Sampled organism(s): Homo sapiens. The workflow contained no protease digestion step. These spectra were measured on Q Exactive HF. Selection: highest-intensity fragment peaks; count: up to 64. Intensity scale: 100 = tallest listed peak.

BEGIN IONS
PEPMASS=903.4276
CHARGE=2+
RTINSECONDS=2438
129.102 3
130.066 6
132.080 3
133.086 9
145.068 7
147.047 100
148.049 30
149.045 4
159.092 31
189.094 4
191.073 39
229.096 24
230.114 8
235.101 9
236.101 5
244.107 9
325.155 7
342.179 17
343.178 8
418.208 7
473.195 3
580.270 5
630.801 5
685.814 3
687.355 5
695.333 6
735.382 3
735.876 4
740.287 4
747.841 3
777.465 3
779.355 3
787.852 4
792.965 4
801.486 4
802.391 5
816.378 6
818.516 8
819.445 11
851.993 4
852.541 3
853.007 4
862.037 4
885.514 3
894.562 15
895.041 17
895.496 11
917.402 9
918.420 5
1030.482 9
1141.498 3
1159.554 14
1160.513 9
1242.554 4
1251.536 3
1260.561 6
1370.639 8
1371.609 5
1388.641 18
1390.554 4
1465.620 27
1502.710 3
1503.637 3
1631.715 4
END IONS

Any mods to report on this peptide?
No modifications to list.

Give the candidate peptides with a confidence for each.
1. HPPNQIDDLETQWGVG: 0.99

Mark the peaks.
{"immonium W": 159.092, "internal WGV": 343.178, "y4": 418.208, "b10^2": 580.270, "b11^2": 630.801, "b12-H2O^2": 685.814, "b6": 687.355, "b13-NH3^2": 779.355, "b13^2": 787.852, "b7": 802.391, "b14^2": 816.378, "b8": 917.402, "b9": 1030.482, "b10": 1159.554, "b11-H2O": 1242.554, "b11": 1260.561, "b12-H2O": 1370.639, "b12-NH3": 1371.609, "b12": 1388.641, "b14": 1631.715}

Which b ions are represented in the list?
b6, b7, b8, b9, b10, b11, b12, b13 and b14.

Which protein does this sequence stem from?
Kinesin-like protein KIF2A (KIF2A, O00139), residues 569 to 584.